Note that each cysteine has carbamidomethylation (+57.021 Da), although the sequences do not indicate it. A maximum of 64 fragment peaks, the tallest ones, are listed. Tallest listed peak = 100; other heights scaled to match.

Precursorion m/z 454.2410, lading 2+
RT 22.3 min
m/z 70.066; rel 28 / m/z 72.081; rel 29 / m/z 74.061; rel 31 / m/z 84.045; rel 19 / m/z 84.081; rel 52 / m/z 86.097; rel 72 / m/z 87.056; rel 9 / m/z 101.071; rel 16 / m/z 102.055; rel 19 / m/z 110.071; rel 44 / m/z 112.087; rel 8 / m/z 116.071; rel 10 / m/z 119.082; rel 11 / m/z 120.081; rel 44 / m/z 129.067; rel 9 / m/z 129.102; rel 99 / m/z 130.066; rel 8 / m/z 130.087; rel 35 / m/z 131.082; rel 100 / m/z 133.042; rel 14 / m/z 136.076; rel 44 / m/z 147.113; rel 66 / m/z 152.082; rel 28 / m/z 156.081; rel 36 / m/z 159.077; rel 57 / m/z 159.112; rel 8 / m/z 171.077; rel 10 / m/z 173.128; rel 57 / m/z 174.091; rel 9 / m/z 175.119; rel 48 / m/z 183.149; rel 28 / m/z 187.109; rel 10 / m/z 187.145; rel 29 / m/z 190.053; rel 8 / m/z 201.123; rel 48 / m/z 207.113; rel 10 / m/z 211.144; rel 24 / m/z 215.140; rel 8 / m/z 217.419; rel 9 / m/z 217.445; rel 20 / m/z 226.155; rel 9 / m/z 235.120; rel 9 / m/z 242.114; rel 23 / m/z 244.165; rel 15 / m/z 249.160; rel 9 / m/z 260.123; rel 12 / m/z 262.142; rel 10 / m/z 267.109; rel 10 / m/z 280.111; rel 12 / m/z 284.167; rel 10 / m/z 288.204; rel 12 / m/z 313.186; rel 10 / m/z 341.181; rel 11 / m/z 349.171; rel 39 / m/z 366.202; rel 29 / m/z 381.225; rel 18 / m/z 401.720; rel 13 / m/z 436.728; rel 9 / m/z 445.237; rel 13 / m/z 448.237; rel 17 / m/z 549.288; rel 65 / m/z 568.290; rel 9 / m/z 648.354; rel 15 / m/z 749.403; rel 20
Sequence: SATVTVSDK
ID confidence: confident
Also possible: nothing close
Elemental formula: C37H66N10O16
Precursor mass error: +1.8 ppm
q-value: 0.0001
Peak assignments:
m/z 70.066; rel 28; assignment ? / m/z 72.081; rel 29; assignment imm V / m/z 74.061; rel 31; assignment imm T / m/z 84.045; rel 19; assignment ? / m/z 84.081; rel 52; assignment imm K-NH3 / m/z 86.097; rel 72; assignment ? / m/z 87.056; rel 9; assignment ? / m/z 101.071; rel 16; assignment ? / m/z 102.055; rel 19; assignment ? / m/z 110.071; rel 44; assignment ? / m/z 112.087; rel 8; assignment ? / m/z 116.071; rel 10; assignment ? / m/z 119.082; rel 11; assignment ? / m/z 120.081; rel 44; assignment ? / m/z 129.067; rel 9; assignment ? / m/z 129.102; rel 99; assignment y1-H2O / m/z 130.066; rel 8; assignment ? / m/z 130.087; rel 35; assignment y1-NH3 / m/z 131.082; rel 100; assignment a2 / m/z 133.042; rel 14; assignment ? / m/z 136.076; rel 44; assignment ? / m/z 147.113; rel 66; assignment y1 / m/z 152.082; rel 28; assignment ? / m/z 156.081; rel 36; assignment ? / m/z 159.077; rel 57; assignment b2 / m/z 159.112; rel 8; assignment ? / m/z 171.077; rel 10; assignment ? / m/z 173.128; rel 57; assignment ? / m/z 174.091; rel 9; assignment ? / m/z 175.119; rel 48; assignment ? / m/z 183.149; rel 28; assignment ? / m/z 187.109; rel 10; assignment ? / m/z 187.145; rel 29; assignment ? / m/z 190.053; rel 8; assignment ? / m/z 201.123; rel 48; assignment ? / m/z 207.113; rel 10; assignment ? / m/z 211.144; rel 24; assignment ? / m/z 215.140; rel 8; assignment ? / m/z 217.419; rel 9; assignment ? / m/z 217.445; rel 20; assignment ? / m/z 226.155; rel 9; assignment ? / m/z 235.120; rel 9; assignment ? / m/z 242.114; rel 23; assignment b3-H2O / m/z 244.165; rel 15; assignment ? / m/z 249.160; rel 9; assignment ? / m/z 260.123; rel 12; assignment b3 / m/z 262.142; rel 10; assignment y2 / m/z 267.109; rel 10; assignment ? / m/z 280.111; rel 12; assignment ? / m/z 284.167; rel 10; assignment ? / m/z 288.204; rel 12; assignment ? / m/z 313.186; rel 10; assignment ? / m/z 341.181; rel 11; assignment b4-H2O / m/z 349.171; rel 39; assignment y3 / m/z 366.202; rel 29; assignment y7-H2O++ / m/z 381.225; rel 18; assignment ? / m/z 401.720; rel 13; assignment y8-H2O++ / m/z 436.728; rel 9; assignment ? / m/z 445.237; rel 13; assignment precursor-H2O++ / m/z 448.237; rel 17; assignment y4 / m/z 549.288; rel 65; assignment y5 / m/z 568.290; rel 9; assignment ? / m/z 648.354; rel 15; assignment y6 / m/z 749.403; rel 20; assignment y7

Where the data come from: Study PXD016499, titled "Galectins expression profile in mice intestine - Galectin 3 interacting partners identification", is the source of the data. Species: Mus musculus. The sample: strain: C57BL/6; material: jejunum enterocytes. Proteins were digested with trypsin. How were the ions fragmented? By HCD.